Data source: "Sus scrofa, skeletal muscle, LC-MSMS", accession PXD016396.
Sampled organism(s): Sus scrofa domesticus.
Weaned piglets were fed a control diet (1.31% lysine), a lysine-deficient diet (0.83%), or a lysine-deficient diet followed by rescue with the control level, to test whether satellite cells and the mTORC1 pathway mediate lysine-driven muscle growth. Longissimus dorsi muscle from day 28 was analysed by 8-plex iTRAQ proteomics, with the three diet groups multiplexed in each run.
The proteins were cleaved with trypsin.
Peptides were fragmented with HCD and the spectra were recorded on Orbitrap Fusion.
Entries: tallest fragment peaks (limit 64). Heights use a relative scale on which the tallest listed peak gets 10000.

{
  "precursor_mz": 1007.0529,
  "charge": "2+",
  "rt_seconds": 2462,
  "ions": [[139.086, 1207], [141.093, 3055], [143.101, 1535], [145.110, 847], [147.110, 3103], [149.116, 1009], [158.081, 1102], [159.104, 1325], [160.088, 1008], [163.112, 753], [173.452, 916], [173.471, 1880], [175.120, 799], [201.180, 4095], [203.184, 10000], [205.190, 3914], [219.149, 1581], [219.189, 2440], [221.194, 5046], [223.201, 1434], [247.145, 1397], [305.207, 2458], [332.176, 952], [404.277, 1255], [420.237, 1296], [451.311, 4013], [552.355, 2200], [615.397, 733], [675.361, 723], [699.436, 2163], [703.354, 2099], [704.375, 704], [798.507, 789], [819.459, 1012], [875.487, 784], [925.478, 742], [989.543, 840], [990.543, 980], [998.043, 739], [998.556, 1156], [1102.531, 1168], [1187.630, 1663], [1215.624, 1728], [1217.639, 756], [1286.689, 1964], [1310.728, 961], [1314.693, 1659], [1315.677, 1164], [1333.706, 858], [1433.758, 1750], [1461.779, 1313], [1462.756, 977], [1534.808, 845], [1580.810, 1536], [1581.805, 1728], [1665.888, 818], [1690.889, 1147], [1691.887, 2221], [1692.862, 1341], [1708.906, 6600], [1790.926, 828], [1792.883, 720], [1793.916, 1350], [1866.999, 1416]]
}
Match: VFEGNRPTNSIVFTK(itraq8) - 0.99
Molecular formula: C84[13C]7H145N24[15N]O26 | Precursor error: -4.2 ppm | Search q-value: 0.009 | Observed mass: 2012.091 Da | Order taken from the database: V1-F2, G4-R6, P7-S10
Peaks accounted for:
a2 219.149
b2 247.145
y1 451.311
y2 552.355
a6 675.361
y3 699.436
b6 703.354
y4 798.507
y12^2+ 819.459
y13-NH3^2+ 875.487
parent-H2O^2+ 998.043
parent-NH3^2+ 998.556
b10 1102.531
b11 1215.624
a12 1286.689
b12 1314.693